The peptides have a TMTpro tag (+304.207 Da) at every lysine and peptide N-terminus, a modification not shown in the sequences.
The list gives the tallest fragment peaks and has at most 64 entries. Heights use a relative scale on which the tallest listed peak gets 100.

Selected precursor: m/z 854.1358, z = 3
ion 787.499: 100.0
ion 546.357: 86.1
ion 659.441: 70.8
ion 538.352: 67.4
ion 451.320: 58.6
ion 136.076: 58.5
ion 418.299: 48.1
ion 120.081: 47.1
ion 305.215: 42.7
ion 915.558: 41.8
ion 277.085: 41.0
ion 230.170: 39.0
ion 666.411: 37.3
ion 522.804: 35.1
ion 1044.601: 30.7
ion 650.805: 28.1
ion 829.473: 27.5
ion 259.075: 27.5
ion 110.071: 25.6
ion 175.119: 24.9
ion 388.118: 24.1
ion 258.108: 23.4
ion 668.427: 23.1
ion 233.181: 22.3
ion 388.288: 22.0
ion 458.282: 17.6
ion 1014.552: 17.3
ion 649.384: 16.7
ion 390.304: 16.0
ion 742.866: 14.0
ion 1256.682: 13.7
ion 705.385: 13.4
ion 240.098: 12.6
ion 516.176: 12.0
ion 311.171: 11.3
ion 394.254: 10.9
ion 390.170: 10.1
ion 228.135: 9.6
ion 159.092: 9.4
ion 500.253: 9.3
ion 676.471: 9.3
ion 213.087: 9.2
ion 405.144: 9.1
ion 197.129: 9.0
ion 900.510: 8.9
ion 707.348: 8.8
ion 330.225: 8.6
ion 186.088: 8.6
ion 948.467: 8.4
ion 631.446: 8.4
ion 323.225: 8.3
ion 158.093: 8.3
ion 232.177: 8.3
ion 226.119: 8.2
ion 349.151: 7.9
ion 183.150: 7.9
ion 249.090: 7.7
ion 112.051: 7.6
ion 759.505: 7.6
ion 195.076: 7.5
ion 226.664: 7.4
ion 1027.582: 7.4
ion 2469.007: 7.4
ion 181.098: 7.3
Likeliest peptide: LQLQQEM[+15.9949]ELLNAYQSK (high, 98%)
PTMs: oxidation on M7
Calculated monoisotopic mass: 2559.3864 Da
Precursor error: -0.3 ppm
Species: Homo sapiens
Observed mass: 2559.386 Da
Order taken from the database: M7-L10
Fragment matches: 136.08 = imm(Y); 158.09 = internal-NA-CO; 186.09 = internal-NA; 228.14 = internal-LN; 240.10 = internal-QE-H2O; 249.09 = internal-EM[+15.9949]-CO; 258.11 = internal-QE; 259.08 = internal-EM[+15.9949]-H2O; 277.09 = internal-EM[+15.9949]; 305.22 = tag ion; 349.15 = internal-NAY; 390.17 = internal-M[+15.9949]EL; 390.30 = a1+; 405.14 = internal-QEM[+15.9949]; 418.30 = b1+; 451.32 = y1+; 538.35 = y2+; 546.36 = b2+; 631.45 = a3+; 649.38 = y3-NH3+; 659.44 = b3+; 666.41 = y3+; 759.51 = a4+; 787.50 = b4+; 829.47 = y4+; 900.51 = y5+; 915.56 = b5+; 1014.55 = y6+; 1027.58 = b6-NH3+; 1044.60 = b6+; 1256.68 = b8-CH4SO+

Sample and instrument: Organism(s): Homo sapiens. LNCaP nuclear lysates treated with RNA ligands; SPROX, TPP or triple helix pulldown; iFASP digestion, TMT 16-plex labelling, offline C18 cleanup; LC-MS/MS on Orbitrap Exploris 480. Sample conditions: strain: LNCaP; material: nuclear lysate. The sample was digested using trypsin. For these measurements the instrument was Orbitrap Exploris 480 and fragmentation was done by HCD.